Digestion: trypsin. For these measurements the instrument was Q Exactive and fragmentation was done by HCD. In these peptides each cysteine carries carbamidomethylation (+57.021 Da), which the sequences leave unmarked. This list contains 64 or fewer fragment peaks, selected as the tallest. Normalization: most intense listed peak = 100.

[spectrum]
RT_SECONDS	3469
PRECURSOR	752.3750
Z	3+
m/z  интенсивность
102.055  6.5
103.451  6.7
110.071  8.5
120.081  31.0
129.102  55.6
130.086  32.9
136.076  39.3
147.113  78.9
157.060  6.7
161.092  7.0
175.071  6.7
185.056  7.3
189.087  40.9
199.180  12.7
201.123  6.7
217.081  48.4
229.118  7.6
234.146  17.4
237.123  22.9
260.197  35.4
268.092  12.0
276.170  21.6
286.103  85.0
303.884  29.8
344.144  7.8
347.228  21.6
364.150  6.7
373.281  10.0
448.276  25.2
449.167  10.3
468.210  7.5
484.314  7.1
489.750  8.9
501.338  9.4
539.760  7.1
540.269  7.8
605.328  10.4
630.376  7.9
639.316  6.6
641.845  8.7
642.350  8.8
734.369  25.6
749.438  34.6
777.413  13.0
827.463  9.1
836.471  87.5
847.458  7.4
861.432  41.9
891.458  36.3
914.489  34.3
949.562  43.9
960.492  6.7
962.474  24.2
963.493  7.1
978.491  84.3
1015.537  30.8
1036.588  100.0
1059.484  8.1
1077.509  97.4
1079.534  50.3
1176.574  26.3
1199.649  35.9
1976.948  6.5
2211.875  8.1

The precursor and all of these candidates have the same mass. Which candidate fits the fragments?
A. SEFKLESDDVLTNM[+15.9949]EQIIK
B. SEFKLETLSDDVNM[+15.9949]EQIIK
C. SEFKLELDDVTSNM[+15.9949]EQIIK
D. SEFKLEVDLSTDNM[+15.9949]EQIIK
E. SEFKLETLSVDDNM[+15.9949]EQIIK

The answer is C.

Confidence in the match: high, 99%
Peak assignments:
y1	147.113
y2	260.197
y3	373.281
y4	501.338
y5	630.376
y6	777.413
y7	891.458
y8	978.491
y8 2+	489.750
y9	1079.534
y9 2+	540.269
b2	217.081
b3	364.150
b5	605.328
b6	734.369
b7	847.458
b8	962.474
b9	1077.509
b10	1176.574
b11 2+	639.316
y1-H2O	129.102
y1-NH3	130.086
y4-NH3	484.314
y7-CH4SO	827.463
y8-CH4SO	914.489
y9-CH4SO	1015.537
a2	189.087
internal VT	201.123
internal LD	229.118
internal FK	276.170
internal LDD	344.144
imm(E)	102.055
imm(F)	120.081